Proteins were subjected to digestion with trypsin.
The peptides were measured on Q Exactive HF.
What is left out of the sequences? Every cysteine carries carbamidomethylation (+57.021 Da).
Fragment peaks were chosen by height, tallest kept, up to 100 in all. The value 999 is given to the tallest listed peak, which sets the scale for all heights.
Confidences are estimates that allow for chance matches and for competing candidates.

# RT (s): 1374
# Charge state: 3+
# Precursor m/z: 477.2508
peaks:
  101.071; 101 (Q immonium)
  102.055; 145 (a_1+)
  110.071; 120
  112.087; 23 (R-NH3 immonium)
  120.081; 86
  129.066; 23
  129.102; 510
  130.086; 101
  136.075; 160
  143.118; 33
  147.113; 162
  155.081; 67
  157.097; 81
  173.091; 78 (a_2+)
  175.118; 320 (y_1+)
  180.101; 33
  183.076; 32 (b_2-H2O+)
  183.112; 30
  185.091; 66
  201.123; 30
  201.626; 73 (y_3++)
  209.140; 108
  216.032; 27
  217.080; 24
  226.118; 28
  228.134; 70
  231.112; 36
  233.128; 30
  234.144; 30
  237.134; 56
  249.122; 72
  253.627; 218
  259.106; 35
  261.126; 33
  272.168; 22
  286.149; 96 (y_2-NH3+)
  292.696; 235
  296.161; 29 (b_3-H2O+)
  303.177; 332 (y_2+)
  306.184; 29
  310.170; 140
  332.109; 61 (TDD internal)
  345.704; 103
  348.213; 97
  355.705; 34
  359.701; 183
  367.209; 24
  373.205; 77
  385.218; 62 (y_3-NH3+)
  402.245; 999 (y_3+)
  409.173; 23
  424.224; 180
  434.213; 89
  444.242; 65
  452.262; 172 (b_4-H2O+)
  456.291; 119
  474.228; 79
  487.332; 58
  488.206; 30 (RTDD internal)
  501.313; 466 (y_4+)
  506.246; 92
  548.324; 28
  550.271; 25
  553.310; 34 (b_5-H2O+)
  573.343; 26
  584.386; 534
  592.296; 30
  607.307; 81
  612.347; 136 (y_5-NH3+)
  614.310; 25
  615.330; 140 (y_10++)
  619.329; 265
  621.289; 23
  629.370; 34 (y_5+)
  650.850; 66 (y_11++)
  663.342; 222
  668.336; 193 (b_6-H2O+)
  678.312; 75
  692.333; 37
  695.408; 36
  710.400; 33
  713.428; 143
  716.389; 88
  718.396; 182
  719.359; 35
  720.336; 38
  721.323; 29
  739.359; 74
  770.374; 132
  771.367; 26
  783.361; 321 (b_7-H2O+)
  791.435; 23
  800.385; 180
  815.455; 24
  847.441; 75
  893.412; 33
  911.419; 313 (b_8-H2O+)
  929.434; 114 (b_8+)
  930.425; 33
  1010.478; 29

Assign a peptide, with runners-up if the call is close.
{"EALRTDDQVVQR": 0.99}

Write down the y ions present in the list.
y1, y2, y3, y4, y5, y10 and y11.

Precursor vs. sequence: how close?
Calculation gives m/z 477.2513, hence an error of -1.1 ppm.

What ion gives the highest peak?
Identity of m/z 402.245: y_3+ - the last 3 residues (VQR), charge 1+.